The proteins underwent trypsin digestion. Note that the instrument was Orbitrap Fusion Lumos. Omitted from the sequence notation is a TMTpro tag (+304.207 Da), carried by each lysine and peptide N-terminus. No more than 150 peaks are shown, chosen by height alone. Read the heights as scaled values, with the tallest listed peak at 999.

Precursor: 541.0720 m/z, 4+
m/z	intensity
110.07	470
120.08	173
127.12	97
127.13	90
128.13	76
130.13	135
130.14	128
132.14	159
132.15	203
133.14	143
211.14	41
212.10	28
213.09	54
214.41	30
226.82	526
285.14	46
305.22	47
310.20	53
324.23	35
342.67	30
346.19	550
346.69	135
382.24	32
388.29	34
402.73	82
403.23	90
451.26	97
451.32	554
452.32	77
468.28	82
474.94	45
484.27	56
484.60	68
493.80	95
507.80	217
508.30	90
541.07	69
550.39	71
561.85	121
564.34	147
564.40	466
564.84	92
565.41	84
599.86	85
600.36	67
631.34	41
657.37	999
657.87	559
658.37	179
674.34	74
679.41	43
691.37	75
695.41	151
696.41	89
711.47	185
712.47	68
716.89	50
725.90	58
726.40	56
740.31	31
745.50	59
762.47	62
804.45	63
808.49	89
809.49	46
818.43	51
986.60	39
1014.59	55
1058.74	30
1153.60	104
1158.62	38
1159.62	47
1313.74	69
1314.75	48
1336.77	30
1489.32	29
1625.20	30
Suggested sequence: RDDIPLLAN[Deamidated]HFLK (confident)
Formula: C87[13C]14H163N21[15N]4O26
Theoretical neutral mass: 2160.2552 Da
Precursor error: +1.7 ppm
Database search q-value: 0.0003
Source protein: Regulator protein pilR (pilR, Q6MMW0)
Protein's organism: Bdellovibrio bacteriovorus
Precursor neutral mass: 2160.259 Da
Order not fixed by the main ion series: R1-D3
Matched peaks: [(110.07, "immonium H"), (120.08, "immonium F"), (127.12, "reporter"), (127.13, "reporter"), (128.13, "reporter"), (130.13, "reporter"), (130.14, "reporter"), (132.14, "reporter"), (132.15, "reporter"), (133.14, "reporter"), (211.14, "int(IP)"), (285.14, "int(HF)"), (305.22, "whole tag"), (324.23, "int(IPL)"), (346.19, "b3++"), (346.69, "b3++ 13C"), (402.73, "b4++"), (451.26, "b5++"), (451.32, "y1"), (452.32, "y1 13C"), (484.27, "b10+++"), (484.60, "b10+++ 13C"), (507.80, "b6++"), (508.30, "b6++ 13C"), (541.07, "p++++"), (564.34, "b7++"), (564.40, "y2"), (564.84, "b7++ 13C"), (565.41, "y2 13C"), (599.86, "b8++"), (600.36, "b8++ 13C"), (657.37, "b9++"), (657.87, "b9++ 13C"), (658.37, "b9++ 13C2"), (674.34, "b3-NH3"), (679.41, "y9++"), (691.37, "b3"), (711.47, "y3"), (712.47, "y3 13C"), (716.89, "b10-H2O++"), (725.90, "b10++"), (726.40, "b10++ 13C"), (804.45, "b4"), (986.60, "a6"), (1014.59, "b6"), (1313.74, "b9"), (1314.75, "b9 13C")]